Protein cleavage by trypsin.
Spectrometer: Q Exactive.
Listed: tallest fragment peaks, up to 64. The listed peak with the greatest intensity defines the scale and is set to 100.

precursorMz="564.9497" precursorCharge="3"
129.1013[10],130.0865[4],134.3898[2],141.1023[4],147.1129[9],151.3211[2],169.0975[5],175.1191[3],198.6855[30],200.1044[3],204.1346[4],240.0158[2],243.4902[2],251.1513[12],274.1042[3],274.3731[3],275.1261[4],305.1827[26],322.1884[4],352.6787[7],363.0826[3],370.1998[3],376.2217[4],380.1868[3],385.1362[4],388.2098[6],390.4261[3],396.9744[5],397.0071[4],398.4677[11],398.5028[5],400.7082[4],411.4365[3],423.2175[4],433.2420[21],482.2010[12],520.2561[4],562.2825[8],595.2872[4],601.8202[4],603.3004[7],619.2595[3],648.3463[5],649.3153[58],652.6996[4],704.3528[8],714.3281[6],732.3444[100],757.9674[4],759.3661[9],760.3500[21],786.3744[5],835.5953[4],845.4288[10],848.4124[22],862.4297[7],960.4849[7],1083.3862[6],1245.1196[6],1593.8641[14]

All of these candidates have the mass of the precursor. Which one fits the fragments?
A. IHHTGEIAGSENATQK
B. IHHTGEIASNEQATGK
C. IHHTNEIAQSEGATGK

The answer is C, IHHTNEIAQSEGATGK.

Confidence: high, 99%
Matched peaks: {"y1-18": 129.1013, "y1-17": 130.0865, "y1": 147.1129, "internal-AQ": 200.1044, "y2": 204.1346, "b2": 251.1513, "internal-SEG": 274.1042, "internal-HH": 275.1261, "y3": 305.1827, "b3-18": 370.1998, "y4": 376.2217, "y8-18^2+": 380.1868, "b3": 388.2098, "b7^2+": 423.2175, "y5": 433.2420, "internal-HTNE": 482.2010, "y6": 562.2825, "b5": 603.3004, "y7": 649.3153, "a6": 704.3528, "b6-18": 714.3281, "b6": 732.3444, "y8-18": 759.3661, "y8-17": 760.3500, "b7": 845.4288, "y9": 848.4124}